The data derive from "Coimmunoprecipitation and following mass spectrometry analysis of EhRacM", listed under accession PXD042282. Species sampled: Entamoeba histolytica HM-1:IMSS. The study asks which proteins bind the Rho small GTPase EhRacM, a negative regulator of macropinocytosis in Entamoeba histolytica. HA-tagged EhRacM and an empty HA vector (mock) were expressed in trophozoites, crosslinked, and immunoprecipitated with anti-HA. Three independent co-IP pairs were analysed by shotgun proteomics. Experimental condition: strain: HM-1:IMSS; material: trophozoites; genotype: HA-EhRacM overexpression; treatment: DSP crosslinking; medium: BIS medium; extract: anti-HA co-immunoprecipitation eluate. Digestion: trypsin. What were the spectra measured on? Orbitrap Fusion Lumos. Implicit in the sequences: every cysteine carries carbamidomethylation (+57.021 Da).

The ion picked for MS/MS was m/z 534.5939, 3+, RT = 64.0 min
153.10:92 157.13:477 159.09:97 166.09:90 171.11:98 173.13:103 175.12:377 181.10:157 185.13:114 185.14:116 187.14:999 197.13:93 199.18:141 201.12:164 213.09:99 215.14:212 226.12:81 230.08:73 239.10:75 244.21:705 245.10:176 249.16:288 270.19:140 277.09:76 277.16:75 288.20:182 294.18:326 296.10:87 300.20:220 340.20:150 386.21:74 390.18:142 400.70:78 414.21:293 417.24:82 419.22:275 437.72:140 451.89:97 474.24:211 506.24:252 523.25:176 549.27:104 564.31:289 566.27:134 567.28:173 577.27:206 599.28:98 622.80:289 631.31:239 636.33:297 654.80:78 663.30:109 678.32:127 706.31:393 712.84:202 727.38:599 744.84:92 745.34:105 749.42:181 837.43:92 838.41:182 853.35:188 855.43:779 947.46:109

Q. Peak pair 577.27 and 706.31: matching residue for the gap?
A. Gap 129.04: glutamate (E), residue mass 129.04.

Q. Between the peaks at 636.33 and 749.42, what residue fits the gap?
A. The distance between the peaks is 113.09, which fits the residue mass of leucine or isoleucine (L/I), 113.08.

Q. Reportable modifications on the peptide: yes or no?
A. Yes. On the peptide: oxidation on M6.

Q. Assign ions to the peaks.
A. 294.18 y2 | 523.25 y4 | 636.33 y5 | 749.42 y6 | 414.21 b3 | 577.27 b4 | 706.31 b5 | 853.35 b6 | 654.80 b10++ | 277.16 y2-NH3 | 386.21 a3 | 549.27 a4 | 678.32 a5

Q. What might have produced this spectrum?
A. RQEYEM[Oxidation]LLNDFK [99%]
Apparently also in the isolation window: TLQYFELR [z=2] - 175.12 y1 | 215.14 b2 | 288.20 y2 | 417.24 y3 | 564.31 y4 | 727.38 y5 | 855.43 y6